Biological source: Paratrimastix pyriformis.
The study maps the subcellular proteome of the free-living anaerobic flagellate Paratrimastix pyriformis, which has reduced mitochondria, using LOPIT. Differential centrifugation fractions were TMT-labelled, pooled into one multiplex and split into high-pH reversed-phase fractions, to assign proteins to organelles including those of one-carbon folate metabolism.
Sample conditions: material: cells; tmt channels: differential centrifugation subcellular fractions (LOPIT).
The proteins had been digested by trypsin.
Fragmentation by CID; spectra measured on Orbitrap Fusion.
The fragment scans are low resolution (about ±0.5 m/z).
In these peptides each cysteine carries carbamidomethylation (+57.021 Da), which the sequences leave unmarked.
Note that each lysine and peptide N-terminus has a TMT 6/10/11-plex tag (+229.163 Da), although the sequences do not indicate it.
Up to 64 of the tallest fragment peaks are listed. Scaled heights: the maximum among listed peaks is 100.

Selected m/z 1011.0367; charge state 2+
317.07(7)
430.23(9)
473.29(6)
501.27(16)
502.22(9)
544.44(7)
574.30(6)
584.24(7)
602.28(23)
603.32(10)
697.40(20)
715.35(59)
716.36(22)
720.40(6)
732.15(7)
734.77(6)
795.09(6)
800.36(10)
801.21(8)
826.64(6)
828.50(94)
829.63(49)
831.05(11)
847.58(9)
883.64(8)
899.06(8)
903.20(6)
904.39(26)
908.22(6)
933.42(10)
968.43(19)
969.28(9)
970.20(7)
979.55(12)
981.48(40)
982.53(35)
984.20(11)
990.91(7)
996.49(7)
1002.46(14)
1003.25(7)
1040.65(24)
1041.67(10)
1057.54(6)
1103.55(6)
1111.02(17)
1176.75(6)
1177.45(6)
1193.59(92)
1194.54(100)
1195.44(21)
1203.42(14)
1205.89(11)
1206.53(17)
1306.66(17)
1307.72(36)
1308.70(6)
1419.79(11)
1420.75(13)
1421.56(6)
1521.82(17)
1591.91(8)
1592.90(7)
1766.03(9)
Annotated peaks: 981.48 is y7 | 1193.59 is y9 +PD | 1306.66 is y10 +I | 1419.79 is y11 +L | 1591.91 is y13 +AT | 317.07 is b1 +S | 430.23 is b2 +L | 501.27 is b3 +A | 602.28 is b4 +T | 715.35 is b5 +L | 828.50 is b6 +I | 1040.65 is b8 +PD | 584.24 is b4-H2O | 697.40 is b5-H2O | 473.29 is a3 | 574.30 is a4 | 603.32 is b4 M+1 | 716.36 is b5 M+1 | 829.63 is b6 M+1 | 1041.67 is b8 M+1 | 1592.90 is y13 M+1
Proposed peptides:
1. SLATLIPDSNYWQQR (99%)
Precursor mass error: +0.4 ppm
From protein: DENN (AEX-3) domain (PAPYR_1368, A0ABQ8UUY3)
Residues whose order the peaks leave open: P7-D8, S9-R15